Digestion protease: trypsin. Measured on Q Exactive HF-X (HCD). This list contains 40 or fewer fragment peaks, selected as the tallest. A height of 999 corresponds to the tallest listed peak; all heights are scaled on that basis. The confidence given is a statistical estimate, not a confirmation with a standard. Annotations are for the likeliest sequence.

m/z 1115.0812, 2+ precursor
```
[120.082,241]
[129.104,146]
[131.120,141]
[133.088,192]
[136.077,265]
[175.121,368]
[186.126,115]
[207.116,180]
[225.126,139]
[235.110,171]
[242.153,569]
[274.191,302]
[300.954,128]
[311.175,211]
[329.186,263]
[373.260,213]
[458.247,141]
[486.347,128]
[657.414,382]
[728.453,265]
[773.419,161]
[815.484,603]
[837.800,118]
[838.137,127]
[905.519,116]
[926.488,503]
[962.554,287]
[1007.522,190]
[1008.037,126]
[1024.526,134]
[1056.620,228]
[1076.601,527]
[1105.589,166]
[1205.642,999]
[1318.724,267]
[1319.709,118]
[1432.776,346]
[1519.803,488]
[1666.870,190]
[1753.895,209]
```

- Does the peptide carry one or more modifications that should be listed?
  No modifications to list.

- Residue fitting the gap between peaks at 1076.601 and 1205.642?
  Subtraction gives 129.041, which matches the residue mass of glutamate (E) (129.043).

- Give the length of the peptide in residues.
  It contains 20 residues.

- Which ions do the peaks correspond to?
  120.082: Imm-F, 175.121: y1, 207.116: internal SF-CO, 225.126: b2-NH3, 235.110: internal SF, 242.153: b2, 274.191: y2, 311.175: b3-H2O, 329.186: b3, 373.260: y3, 458.247: b4-H2O, 486.347: y4, 657.414: y6, 728.453: y7, 815.484: y8, 962.554: y9, 1024.526: b9, 1076.601: y10, 1205.642: y11, 1318.724: y12, 1432.776: y13, 1519.803: y14, 1666.870: y15, 1753.895: y16

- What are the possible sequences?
  1. IQSFSFSNIENFSAGNLVVR (firm, 99%)

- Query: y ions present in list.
  y1, y2, y3, y4, y6, y7, y8, y9, y10, y11, y12, y13, y14, y15 and y16.

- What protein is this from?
  ABC transporter ATP-binding protein (KII88_01765, A0AB35FXC8, Leuconostoc gelidum), residues 95 to 114 (other genes whose proteins hold it: 1).